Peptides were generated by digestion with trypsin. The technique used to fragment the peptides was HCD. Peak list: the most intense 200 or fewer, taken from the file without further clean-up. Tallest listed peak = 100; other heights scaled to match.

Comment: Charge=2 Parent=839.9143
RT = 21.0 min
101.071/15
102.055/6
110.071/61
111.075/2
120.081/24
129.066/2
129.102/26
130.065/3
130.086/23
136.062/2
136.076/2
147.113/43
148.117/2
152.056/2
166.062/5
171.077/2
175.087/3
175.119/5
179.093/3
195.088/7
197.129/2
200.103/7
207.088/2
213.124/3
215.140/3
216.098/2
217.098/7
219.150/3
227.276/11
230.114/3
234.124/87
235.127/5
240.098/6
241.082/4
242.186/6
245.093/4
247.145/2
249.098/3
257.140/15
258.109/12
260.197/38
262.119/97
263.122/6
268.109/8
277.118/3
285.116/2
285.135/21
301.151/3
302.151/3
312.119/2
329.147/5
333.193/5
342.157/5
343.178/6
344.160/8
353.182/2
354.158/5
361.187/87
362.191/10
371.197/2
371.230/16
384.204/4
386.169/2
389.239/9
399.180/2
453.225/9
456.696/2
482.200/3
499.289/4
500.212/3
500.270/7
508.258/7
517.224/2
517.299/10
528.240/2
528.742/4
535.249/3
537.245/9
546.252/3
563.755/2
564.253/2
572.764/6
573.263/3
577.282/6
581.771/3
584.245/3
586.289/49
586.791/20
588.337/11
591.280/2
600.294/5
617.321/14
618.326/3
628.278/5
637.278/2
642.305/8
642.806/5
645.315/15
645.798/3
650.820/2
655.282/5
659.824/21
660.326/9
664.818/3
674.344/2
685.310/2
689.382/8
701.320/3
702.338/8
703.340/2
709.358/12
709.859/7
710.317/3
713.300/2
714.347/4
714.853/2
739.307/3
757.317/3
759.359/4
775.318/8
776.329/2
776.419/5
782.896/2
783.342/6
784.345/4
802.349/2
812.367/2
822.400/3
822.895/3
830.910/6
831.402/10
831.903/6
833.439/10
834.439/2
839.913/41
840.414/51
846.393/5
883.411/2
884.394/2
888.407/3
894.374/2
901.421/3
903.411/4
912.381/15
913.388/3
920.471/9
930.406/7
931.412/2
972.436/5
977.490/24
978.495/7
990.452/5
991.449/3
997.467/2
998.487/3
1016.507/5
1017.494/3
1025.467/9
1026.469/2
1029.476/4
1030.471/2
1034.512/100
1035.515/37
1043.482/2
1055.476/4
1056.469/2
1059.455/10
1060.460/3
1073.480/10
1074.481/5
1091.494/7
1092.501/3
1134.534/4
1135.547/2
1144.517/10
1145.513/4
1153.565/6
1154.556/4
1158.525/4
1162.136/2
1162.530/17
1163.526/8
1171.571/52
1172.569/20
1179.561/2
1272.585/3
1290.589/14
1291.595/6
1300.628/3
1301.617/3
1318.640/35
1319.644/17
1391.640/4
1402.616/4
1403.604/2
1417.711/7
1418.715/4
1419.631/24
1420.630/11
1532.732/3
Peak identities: [(101.07, "Imm-Q"), (102.06, "Imm-E"), (110.07, "Imm-H"), (111.08, "Imm-H isotope"), (120.08, "Imm-F"), (129.10, "y1-18"), (130.09, "y1-17"), (147.11, "y1"), (148.12, "y1 isotope"), (195.09, "int HG"), (200.10, "int AQ"), (219.15, "int FV-28"), (230.11, "int QE-28"), (234.12, "a2"), (235.13, "a2 isotope"), (240.10, "int QE-18"), (242.19, "y2-18"), (245.09, "b2-17"), (247.15, "int FV"), (257.14, "int FH-28"), (258.11, "int QE"), (260.20, "y2"), (262.12, "b2"), (263.12, "b2 isotope"), (285.14, "int FH"), (301.15, "int TAQ"), (329.15, "int AQE"), (333.19, "a3"), (342.16, "int FHG"), (343.18, "b3-18"), (344.16, "b3-17"), (361.19, "b3"), (362.19, "b3 isotope"), (371.23, "y3-18"), (384.20, "int VFH"), (389.24, "y3"), (399.18, "int FHGG"), (499.29, "y4-18"), (500.27, "y4-17"), (508.26, "b4"), (517.30, "y4"), (537.25, "b11-18^2+"), (546.25, "b11^2+"), (572.76, "b12-18^2+"), (573.26, "b12-18^2+ isotope"), (577.28, "y12-18^2+"), (581.77, "b12^2+"), (586.29, "y12^2+"), (586.79, "y12^2+ isotope"), (588.34, "y5"), (617.32, "a5"), (618.33, "a5 isotope"), (645.32, "b5"), (645.80, "b13^2+"), (650.82, "y13-18^2+"), (659.82, "y13^2+"), (660.33, "y13^2+ isotope"), (674.34, "a6"), (685.31, "b6-17"), (689.38, "y6"), (701.32, "b14-18^2+"), (702.34, "b6"), (703.34, "b6 isotope"), (709.36, "y14^2+"), (709.86, "y14^2+ isotope"), (710.32, "b14^2+"), (759.36, "b7"), (776.42, "y7"), (782.90, "y15^2+"), (830.91, "precursor-18^2+"), (831.40, "precursor-17^2+"), (831.90, "precursor-17^2+ isotope"), (833.44, "y8"), (834.44, "y8 isotope"), (839.91, "precursor^2+"), (840.41, "precursor^2+ isotope"), (846.39, "b8"), (903.41, "b9"), (920.47, "y9"), (972.44, "b10-18"), (977.49, "y10"), (978.50, "y10 isotope"), (990.45, "b10"), (991.45, "b10 isotope"), (1016.51, "y11-18"), (1017.49, "y11-17"), (1034.51, "y11"), (1035.52, "y11 isotope"), (1073.48, "b11-18"), (1074.48, "b11-18 isotope"), (1091.49, "b11"), (1092.50, "b11 isotope"), (1134.53, "a12"), (1135.55, "a12 isotope"), (1144.52, "b12-18"), (1145.51, "b12-18 isotope"), (1153.57, "y12-18"), (1162.53, "b12"), (1163.53, "b12 isotope"), (1171.57, "y12"), (1172.57, "y12 isotope"), (1272.59, "b13-18"), (1290.59, "b13"), (1291.60, "b13 isotope"), (1300.63, "y13-18"), (1301.62, "y13-17"), (1318.64, "y13"), (1319.64, "y13 isotope"), (1391.64, "a14"), (1402.62, "b14-17"), (1417.71, "y14"), (1418.72, "y14 isotope"), (1419.63, "b14"), (1420.63, "b14 isotope")]
Ranking:
  NFVFHGGSGSTAQEIK: 0.99
Mods: none | Monoisotopic mass: 1677.8111 Da | Precursor mass error: +1.8 ppm | Matched intensity: 83% | Backbone bonds with an ion: 15 of 15 | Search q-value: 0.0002 | Observed mass: 1677.814 Da | Order not fixed by the main ion series: none